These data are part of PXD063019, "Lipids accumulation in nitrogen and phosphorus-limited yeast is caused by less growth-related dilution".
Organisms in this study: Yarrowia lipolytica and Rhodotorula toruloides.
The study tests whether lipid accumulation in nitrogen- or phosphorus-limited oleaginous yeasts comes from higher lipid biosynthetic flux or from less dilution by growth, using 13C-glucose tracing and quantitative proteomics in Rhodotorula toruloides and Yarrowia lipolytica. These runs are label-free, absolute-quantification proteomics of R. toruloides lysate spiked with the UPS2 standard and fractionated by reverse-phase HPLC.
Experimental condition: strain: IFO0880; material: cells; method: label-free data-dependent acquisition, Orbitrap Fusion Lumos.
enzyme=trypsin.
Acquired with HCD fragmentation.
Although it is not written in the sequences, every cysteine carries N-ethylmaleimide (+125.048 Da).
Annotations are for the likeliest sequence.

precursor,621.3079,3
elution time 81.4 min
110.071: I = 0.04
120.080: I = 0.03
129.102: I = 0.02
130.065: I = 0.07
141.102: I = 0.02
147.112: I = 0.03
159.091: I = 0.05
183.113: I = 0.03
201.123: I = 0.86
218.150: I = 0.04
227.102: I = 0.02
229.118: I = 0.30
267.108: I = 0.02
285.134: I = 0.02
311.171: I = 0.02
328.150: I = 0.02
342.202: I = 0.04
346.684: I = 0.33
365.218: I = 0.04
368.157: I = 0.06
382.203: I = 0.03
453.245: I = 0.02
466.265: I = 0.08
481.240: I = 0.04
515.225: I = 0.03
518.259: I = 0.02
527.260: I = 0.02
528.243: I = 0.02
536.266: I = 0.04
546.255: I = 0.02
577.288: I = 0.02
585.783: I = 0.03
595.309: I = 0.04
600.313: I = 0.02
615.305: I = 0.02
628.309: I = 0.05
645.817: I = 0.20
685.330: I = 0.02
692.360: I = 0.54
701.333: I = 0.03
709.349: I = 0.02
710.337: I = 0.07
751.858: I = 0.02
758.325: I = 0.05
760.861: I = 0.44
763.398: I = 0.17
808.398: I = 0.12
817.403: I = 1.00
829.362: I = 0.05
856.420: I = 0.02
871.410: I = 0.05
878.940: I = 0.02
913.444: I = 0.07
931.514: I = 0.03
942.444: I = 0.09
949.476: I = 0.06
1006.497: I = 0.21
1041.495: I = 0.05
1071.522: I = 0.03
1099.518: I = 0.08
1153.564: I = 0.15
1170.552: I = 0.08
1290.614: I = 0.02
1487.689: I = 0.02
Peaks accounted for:
- 147.112: y(1) +K
- 218.150: y(2) +A
- 365.218: y(3) +F
- 183.113: y(3)^2
- 466.265: y(4) +T
- 595.309: y(5) +E
- 692.360: y(6) +P
- 346.684: y(6)^2
- 763.398: y(7) +A
- 382.203: y(7)^2
- 949.476: y(8) +W
- 1006.497: y(9) +G
- 1153.564: y(10) +F
- 577.288: y(10)^2
- 1290.614: y(11) +H
- 645.817: y(11)^2
- 710.337: y(12)^2 +E
- 760.861: y(13)^2 +T
- 817.403: y(14)^2 +L
- 229.118: b(2) +DL
- 342.202: b(3) +L
- 709.349: b(6) +TEH
- 856.420: b(7) +F
- 913.444: b(8) +G
- 1099.518: b(9) +W
- 1170.552: b(10) +A
- 585.783: b(10)^2
- 129.102: y(1)-H2O
- 701.333: y(12)-H2O^2
- 751.858: y(13)-H2O^2
- 808.398: y(14)-H2O^2
- 201.123: a(2)
- 1071.522: a(9)
- 615.305: p-H2O^3
- 227.102: int(PE)
- 267.108: int(EH)
- 285.134: int(HF)
- 328.150: int(PET)
- 368.157: int(TEH)
- 481.240: int(LTEH)
- 515.225: int(TEHF)
- 546.255: int(PETFA)
- 110.071: immonium H
- 120.080: immonium F
- 159.091: immonium W
First choice: DLLTEHFGWAPETFAK
Estimated probability: 0.99
PTMs: none | Calculated monoisotopic mass: 1860.9046 Da | Mass error: -1.5 ppm | Matched intensity: 89% | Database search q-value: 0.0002 | Neutral mass: 1860.902 Da | Residues whose order the peaks leave open: D1-L2